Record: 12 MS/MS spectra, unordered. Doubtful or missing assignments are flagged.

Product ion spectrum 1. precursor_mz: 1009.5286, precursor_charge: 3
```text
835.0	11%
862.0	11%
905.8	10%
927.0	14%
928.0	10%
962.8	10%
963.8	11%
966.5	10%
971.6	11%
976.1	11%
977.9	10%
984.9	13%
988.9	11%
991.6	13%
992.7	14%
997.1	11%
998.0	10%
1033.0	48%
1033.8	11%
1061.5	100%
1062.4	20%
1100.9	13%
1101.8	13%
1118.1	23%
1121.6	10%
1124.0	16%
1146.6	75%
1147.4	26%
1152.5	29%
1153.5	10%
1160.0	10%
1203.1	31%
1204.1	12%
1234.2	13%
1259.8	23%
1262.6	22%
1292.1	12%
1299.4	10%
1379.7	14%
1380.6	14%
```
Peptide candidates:
1) FDFVLLGLGPDGHVASLFPN[Deamidated]RPSLAEEK (65%)
2) something else (35%)
Fragment ions: 1061.5 = y20++ | 1146.6 = y22++ | 1033.0 = y19++ | 1203.1 = y23++ | 1118.1 = y21++ | 1259.8 = y24++ | 927.0 = y17++

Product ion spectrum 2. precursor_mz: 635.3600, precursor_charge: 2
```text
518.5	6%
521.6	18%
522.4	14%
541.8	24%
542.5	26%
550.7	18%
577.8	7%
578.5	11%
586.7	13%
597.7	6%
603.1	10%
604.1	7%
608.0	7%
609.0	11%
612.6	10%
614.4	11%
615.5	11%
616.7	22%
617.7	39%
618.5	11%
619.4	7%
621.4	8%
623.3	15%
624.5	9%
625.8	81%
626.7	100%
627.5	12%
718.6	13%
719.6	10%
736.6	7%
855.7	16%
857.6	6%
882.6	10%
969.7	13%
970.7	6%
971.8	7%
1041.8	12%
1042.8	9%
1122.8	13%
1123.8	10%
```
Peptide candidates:
1) ILDAHTVQVSGK selected as M+2 (98%)
Fragment ions: 625.8 = precursor-H2O++ | 617.7 = y6 | 521.6 = y10++ | 855.7 = y8 | 718.6 = y7 | 1041.8 = y10 | 1042.8 = y10 isotope | 518.5 = y5

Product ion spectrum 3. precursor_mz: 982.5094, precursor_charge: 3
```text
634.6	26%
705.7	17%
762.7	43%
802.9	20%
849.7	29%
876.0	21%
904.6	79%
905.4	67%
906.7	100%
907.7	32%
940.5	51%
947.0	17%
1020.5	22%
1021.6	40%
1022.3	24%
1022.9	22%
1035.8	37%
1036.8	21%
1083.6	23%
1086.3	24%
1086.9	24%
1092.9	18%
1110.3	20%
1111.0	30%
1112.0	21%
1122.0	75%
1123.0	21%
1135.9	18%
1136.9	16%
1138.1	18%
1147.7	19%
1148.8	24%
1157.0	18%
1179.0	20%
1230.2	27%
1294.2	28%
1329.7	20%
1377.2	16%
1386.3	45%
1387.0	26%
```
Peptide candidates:
1) IN[Deamidated]HVATVSGVLVNSFEELEGSGAFQALR (40%)
2) INHVATVSGVLVN[Deamidated]SFEELEGSGAFQALR (35%)
3) something else (25%)
Fragment ions (first sequence): 906.7 = y9 | 1386.3 = b27++ | 762.7 = y7 | 1035.8 = y10 | 907.7 = y9 isotope | 849.7 = y8 | 1294.2 = b25++ | 1230.2 = b24++ | 634.6 = y5 | 1148.8 = y11 | 1036.8 = y10 isotope | 1092.9 = b21++ or b11 | 1157.0 = b23++ | 705.7 = y6

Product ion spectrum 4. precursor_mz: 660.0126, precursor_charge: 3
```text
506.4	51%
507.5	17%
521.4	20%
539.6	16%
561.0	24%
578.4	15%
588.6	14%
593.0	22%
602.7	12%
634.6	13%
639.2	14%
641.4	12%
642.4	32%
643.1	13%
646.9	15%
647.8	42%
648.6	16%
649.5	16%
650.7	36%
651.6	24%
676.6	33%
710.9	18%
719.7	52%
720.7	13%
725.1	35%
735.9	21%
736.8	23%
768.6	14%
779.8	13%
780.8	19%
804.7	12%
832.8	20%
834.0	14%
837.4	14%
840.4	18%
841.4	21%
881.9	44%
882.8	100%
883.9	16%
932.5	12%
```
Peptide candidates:
1) EAPAAVIELENYGLPFSR selected as M+2 (80%)
2) something else (20%)
Fragment ions: 719.7 = y12++ | 506.4 = y4 | 676.6 = y6 | 521.4 = b6-H2O | 840.4 = y15++ | 507.5 = y4 isotope | 539.6 = b6 | 634.6 = b7-H2O | 804.7 = y14++

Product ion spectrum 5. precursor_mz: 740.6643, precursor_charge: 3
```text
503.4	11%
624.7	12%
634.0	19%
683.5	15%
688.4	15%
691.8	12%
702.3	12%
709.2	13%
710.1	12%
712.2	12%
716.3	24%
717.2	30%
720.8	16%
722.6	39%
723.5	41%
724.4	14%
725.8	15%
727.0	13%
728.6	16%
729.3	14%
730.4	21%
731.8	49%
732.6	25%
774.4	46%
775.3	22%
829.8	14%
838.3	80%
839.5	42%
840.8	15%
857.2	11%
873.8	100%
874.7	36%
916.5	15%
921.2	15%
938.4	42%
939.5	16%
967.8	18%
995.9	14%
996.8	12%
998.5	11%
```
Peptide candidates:
1) DGGDEAQDGEVDASQ[Deamidated]REEALK (35%)
2) DGGDEAQDGEVDASQREEALK selected as M+1 (10%)
3) something else (55%)
Fragment ions (first sequence): 873.8 = y16++ | 838.3 = y15++ | 774.4 = y14++ | 938.4 = y17++ | 717.2 = y13++ | 688.4 = y12++ | 995.9 = y18++

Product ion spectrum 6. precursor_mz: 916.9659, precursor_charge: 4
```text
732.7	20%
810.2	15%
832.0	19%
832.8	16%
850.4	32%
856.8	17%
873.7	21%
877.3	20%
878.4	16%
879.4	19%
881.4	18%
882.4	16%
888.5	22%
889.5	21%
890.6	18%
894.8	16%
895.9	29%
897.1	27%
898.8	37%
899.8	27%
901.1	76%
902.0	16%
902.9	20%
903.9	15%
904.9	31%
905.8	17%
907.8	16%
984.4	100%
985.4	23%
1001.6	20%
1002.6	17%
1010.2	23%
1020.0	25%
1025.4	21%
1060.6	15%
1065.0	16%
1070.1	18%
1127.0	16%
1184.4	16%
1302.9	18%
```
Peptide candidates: unassigned

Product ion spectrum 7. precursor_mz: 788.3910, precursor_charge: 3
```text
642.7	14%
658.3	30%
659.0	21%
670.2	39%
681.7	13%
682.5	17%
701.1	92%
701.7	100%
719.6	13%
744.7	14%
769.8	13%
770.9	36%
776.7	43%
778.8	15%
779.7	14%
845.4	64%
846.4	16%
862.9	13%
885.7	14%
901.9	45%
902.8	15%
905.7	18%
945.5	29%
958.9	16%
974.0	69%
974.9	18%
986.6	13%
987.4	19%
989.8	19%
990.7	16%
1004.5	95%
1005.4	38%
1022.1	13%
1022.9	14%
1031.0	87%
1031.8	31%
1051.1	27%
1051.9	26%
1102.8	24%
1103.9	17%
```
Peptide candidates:
1) GGGMNGSIIYELERPEN[Deamidated]AGLER (35%)
2) GGGMNGSIIYELERPENAGLER selected as M+1 (20%)
3) something else (45%)
Fragment ions (first sequence): 1031.0 = y18++ or b20++ | 974.0 = y17++ or b19++ | 845.4 = y14++ | 901.9 = y15++ | 945.5 = b18++ or y16++ | 642.7 = y11++

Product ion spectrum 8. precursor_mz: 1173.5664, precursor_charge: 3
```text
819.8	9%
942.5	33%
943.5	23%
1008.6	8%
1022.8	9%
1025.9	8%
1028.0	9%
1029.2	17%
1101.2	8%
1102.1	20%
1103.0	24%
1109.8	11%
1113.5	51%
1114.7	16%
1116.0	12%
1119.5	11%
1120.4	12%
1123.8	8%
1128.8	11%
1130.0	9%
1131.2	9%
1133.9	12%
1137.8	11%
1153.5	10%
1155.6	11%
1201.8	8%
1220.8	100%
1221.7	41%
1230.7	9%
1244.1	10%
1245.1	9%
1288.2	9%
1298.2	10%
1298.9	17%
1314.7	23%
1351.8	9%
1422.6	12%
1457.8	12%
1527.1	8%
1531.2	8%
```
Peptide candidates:
1) SEQLFASQGGPVLFSQIENEYGNVQGSYGIN[Deamidated]GK (50%)
2) SEQLFASQGGPVLFSQIENEYGN[Deamidated]VQGSYGINGK (15%)
3) SEQLFASQGGPVLFSQIEN[Deamidated]EYGNVQGSYGINGK (10%)
4) SEQLFASQGGPVLFSQIENEYGNVQ[Deamidated]GSYGINGK (5%)
5) something else (20%)
Fragment ions (first sequence): 1314.7 = b13 or y25++ | 1422.6 = y27++ | 1457.8 = y28++ | 1137.8 = y11 | 1298.2 = b24++ | 1201.8 = b12

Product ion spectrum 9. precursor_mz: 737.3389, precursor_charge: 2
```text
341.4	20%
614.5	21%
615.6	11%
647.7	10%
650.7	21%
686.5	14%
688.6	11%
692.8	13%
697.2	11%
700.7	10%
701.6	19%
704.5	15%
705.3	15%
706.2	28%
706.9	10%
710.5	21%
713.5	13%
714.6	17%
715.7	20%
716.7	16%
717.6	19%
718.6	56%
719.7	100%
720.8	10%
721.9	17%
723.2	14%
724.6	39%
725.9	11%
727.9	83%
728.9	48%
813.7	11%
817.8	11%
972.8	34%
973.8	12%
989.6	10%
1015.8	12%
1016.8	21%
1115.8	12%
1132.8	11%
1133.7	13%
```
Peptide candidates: no confident match

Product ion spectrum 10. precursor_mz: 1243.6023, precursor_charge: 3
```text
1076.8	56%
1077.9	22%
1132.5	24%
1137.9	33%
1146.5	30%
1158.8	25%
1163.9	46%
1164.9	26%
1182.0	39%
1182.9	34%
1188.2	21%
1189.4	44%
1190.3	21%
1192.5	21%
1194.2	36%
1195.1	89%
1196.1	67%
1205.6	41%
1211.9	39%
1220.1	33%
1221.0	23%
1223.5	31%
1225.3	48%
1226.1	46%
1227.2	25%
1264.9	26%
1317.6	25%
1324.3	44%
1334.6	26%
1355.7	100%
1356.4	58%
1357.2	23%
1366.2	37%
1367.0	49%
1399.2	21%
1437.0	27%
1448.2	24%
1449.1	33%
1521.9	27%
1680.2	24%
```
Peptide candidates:
1) SPALSTEFYTGWLTHWGEN[Deamidated]LATTSPYVAAAELDK selected as M+1 (85%)
2) something else (15%)
Fragment ions: 1076.8 = y10 | 1367.0 = y25++ | 1163.9 = y11 | 1366.2 = y13 | 1437.0 = y14 | 1521.9 = y27++ | 1164.9 = y11 isotope | 1264.9 = y12 | 1077.9 = y10 isotope

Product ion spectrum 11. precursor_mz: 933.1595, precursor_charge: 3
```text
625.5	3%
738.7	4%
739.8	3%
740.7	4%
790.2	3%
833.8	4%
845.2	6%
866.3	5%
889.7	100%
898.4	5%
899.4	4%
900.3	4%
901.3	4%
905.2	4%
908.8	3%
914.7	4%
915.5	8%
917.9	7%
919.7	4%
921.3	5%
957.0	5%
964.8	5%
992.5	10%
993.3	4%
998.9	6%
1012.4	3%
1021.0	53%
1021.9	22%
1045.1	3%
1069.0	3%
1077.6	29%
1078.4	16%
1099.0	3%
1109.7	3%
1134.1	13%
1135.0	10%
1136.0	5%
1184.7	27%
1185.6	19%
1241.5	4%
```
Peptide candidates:
1) EDALTLLGADEFLVTKDPQ[Deamidated]ALHAAEK selected as M+1 (60%)
2) something else (40%)
Fragment ions: 889.7 = y25+++ | 1021.0 = y19++ | 1077.6 = y20++ | 1184.7 = y22++ | 1134.1 = y21++ | 992.5 = y18++

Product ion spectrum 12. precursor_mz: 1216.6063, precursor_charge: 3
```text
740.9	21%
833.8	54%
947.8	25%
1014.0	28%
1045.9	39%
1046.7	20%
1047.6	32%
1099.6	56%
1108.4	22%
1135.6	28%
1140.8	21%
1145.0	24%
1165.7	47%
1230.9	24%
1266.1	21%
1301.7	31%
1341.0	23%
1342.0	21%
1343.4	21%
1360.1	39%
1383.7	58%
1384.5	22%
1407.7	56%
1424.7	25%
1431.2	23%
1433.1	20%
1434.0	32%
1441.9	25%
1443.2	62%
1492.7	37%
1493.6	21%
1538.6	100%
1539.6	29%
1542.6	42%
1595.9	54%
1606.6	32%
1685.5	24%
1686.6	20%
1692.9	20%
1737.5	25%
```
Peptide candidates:
1) SISDLAGGSDHSN[Deamidated]EAIQFSDLAAENAVIAVVEFIR selected as M+1 (70%)
2) SISDLAGGSDHSNEAIQ[Deamidated]FSDLAAENAVIAVVEFIR selected as M+1 (20%)
3) something else (10%)
Fragment ions (first sequence): 1443.2 = b29++ | 1407.7 = b28++ | 833.8 = y7 | 1542.6 = b31++ | 1360.1 = y12 | 1045.9 = y9 | 1492.7 = b30++ | 1301.7 = b26++ | 1135.6 = b23-H2O++ | 1424.7 = b15-H2O | 1230.9 = y11 | 1431.2 = y13 | 1266.1 = b25++

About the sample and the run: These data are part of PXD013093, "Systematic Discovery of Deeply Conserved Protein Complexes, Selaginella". The sample was taken from Selaginella moellendorffii. The protein sample was treated with trypsin for digestion. The instrument used was Orbitrap Fusion Lumos. Fragment m/z values are accurate only to about 0.5.